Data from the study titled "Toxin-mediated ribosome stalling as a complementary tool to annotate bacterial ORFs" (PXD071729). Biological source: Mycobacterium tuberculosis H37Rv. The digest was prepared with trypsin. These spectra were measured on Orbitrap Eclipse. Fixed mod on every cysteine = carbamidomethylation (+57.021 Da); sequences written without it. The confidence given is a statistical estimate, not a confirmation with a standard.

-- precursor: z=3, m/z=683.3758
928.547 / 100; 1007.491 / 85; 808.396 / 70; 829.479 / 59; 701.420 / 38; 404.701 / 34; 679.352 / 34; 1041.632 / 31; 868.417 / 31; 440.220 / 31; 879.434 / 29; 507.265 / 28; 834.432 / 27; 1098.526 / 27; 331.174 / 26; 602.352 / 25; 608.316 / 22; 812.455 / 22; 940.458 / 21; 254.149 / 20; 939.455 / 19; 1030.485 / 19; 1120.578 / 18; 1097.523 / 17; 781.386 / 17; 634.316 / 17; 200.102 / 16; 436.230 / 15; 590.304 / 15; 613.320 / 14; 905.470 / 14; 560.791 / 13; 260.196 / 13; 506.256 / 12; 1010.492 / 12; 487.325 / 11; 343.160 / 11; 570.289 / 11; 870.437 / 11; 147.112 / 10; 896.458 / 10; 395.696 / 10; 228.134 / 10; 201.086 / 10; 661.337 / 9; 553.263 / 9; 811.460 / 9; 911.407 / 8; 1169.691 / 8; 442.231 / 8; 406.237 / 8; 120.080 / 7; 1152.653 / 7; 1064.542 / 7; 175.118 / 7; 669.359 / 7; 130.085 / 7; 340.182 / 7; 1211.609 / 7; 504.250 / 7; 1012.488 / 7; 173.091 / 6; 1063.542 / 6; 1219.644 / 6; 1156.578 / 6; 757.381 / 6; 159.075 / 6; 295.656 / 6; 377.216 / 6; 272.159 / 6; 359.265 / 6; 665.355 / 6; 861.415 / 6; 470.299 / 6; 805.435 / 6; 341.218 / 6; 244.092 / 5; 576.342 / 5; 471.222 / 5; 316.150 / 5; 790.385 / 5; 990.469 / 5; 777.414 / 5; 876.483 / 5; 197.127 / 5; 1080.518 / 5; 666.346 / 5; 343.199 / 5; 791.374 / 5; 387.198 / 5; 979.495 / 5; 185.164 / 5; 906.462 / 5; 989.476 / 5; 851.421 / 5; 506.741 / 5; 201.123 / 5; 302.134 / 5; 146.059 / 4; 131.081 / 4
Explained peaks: y1 +K = 147.112; y2 +L = 260.196; y3 +V = 359.265; y4 +Q = 487.325; y5 +D = 602.352; y6 +V = 701.420; y7 +Q = 829.479; y8 +V = 928.547; y9 +I = 1041.632; y10 +Q = 1169.691; b4 = 436.230; b5 +A = 507.265; b6 +T = 608.316; b7 +A = 679.352; b7²⁺ = 340.182; b8 +E = 808.396; b8²⁺ = 404.701; b9 +A = 879.434; b9²⁺ = 440.220; b10 +Q = 1007.491; b10²⁺ = 504.250; b11 +I = 1120.578; b11²⁺ = 560.791; b12 +V = 1219.644; y1-NH3 = 130.085; y4-NH3 = 470.299; y7-NH3 = 812.455; y7-H2O²⁺ = 406.237; y10-H2O²⁺ = 576.342; b6-H2O = 590.304; b6-H2O²⁺ = 295.656; b7-H2O = 661.337; b7-H2O²⁺ = 331.174; b8-H2O = 790.385; b8-NH3 = 791.374; b8-H2O²⁺ = 395.696; b9-H2O = 861.415; b10-H2O = 989.476; b10-NH3 = 990.469; b13-H2O²⁺ = 665.355; a10 = 979.495; int(AT) = 173.091; int(AQ) = 200.102; int(AE) = 201.086; int(NI) = 228.134; int(DQ) = 244.092; int(TAE) = 302.134; int(QIV) = 341.218; int(QVD) = 343.160; int(EAQI) = 442.231; int(QVDQ) = 471.222
Sequences that fit: {"HANIATAEAQIVQVDQVLK": "99%"}
PTMs: none | Formula: C89H150N26O29 | Monoisotopic mass: 2047.1062 Da | Error: -0.3 ppm | Explained intensity: 66% | Cleavages seen: 15 of 18 | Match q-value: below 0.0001 | Organism: Mycobacterium tuberculosis | Precursor neutral mass: 2047.106 Da | Order taken from the database: H1-I4